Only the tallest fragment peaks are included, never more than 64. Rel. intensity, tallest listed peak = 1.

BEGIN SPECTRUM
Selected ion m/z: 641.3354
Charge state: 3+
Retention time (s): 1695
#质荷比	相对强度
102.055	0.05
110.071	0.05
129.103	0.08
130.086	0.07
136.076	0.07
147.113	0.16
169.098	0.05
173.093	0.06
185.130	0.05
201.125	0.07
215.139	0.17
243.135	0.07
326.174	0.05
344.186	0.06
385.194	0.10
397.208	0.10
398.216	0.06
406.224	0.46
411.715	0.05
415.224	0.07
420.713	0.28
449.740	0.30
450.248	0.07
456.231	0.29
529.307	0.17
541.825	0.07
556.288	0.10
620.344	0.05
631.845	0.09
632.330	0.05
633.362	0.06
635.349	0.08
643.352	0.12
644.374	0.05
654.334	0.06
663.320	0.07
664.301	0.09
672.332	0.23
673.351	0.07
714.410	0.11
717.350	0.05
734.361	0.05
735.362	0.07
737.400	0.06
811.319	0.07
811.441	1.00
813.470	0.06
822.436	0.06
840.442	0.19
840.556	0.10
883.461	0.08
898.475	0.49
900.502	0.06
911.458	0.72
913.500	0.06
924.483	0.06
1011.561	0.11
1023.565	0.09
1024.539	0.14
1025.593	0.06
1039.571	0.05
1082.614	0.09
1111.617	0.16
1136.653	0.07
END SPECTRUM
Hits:
  ESARLDPAALSPANPREK | fairly confident
PTMs: none
Elemental formula: C81H136N26O28
Explained intensity: 65%
Protein match: Membrane-associated phosphatidylinositol transfer protein 3 (PITPNM3, Q9BZ71)
Location: 602-619
Residues the ladder does not order: E1-D6, P12-A13, P15-E17
Assignments:
- y1, 147.113
- y4, 529.307
- y5, 643.352
- y7, 811.441
- y7++, 406.224
- y8, 898.475
- y8++, 449.740
- y9, 1011.561
- b6, 672.332
- b7++, 385.194
- b8++, 420.713
- b9, 911.458
- b9++, 456.231
- b10, 1024.539
- b11++, 556.288
- y1-H2O, 129.103
- y1-NH3, 130.086
- y3-NH3, 415.224
- b8-H2O++, 411.715
- a1, 102.055
- a9, 883.461
- int(PA), 169.098
- int(AL), 185.130
- int(LS), 201.125
- int(LDPA), 397.208

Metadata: Source species: Homo sapiens. Protein digestion was performed with trypsin. MS/MS fragmentation: HCD.